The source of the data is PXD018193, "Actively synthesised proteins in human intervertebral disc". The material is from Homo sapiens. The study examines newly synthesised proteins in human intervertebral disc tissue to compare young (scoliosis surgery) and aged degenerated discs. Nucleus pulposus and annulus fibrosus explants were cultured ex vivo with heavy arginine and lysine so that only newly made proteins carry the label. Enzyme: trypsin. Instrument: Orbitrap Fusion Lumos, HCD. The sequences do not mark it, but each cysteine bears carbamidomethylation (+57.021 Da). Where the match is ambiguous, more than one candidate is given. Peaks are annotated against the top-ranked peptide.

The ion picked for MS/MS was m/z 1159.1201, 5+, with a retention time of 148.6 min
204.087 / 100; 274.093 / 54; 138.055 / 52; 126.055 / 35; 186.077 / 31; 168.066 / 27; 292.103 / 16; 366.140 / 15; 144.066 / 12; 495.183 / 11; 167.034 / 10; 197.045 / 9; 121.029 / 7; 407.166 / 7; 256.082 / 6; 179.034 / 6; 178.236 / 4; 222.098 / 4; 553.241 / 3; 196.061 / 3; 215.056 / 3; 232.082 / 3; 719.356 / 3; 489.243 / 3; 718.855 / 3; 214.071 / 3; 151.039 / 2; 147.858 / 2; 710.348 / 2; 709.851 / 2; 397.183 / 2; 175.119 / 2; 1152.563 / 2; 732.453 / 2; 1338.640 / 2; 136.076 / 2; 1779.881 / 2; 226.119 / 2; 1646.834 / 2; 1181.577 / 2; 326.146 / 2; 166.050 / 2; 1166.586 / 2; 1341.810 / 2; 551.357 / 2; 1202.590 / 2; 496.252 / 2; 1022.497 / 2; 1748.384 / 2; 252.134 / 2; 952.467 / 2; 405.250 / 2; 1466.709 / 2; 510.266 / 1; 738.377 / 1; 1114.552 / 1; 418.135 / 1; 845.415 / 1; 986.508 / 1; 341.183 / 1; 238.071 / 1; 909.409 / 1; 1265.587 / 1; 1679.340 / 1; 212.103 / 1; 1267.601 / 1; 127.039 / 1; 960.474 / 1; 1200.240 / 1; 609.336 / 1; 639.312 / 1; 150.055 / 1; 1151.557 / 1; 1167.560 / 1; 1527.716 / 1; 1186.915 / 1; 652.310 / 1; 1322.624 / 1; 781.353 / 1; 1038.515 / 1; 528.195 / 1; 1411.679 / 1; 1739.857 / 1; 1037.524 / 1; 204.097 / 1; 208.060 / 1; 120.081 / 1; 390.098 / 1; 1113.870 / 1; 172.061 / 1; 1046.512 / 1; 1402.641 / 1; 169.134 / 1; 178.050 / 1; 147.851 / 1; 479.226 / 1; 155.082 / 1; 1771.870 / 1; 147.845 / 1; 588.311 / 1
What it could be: none found